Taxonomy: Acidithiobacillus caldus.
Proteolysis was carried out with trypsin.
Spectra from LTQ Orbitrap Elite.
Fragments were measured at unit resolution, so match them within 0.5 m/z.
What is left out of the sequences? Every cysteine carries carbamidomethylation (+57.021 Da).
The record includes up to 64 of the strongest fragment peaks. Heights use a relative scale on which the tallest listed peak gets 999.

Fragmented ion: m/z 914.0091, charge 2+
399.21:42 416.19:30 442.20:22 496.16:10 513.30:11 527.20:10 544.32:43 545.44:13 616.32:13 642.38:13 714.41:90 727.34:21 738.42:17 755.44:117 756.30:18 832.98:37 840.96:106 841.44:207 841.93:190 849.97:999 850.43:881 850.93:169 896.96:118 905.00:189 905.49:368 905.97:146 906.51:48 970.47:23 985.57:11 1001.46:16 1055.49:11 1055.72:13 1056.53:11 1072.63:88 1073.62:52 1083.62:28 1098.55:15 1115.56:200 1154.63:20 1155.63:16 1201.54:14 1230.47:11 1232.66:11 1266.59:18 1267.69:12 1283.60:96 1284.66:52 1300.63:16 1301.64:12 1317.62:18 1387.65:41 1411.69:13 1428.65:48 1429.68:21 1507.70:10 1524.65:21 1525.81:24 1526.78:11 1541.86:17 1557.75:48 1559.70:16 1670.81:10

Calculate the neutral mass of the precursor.
(m/z − 1.00728) × 2 = 1826.004 Da.

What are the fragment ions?
| m/z | ion |
|---|---|
| 544.32 | y4 |
| 1072.63 | y9 |
| 1428.65 | y12 +NLE |
| 1557.75 | y13 +E |
| 399.21 | b3 +RLE |
| 755.44 | b6 +NLE |
| 970.47 | b8 +SQ |
| 1083.62 | b9 +I |
| 1154.63 | b10 +A |
| 1283.60 | b11 +E |
| 1524.65 | b13 +LQ |
| 841.44 | b14²⁺ +R |
| 905.00 | prec-H2O²⁺ |
| 545.44 | y4+i |
| 756.30 | b6+i |
| 1073.62 | y9+i |
| 1155.63 | b10+i |
| 1284.66 | b11+i |
| 1429.68 | y12+i |
| 1525.81 | b13+i |

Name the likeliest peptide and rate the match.
1. RLENLESQIAELQRK (0.99)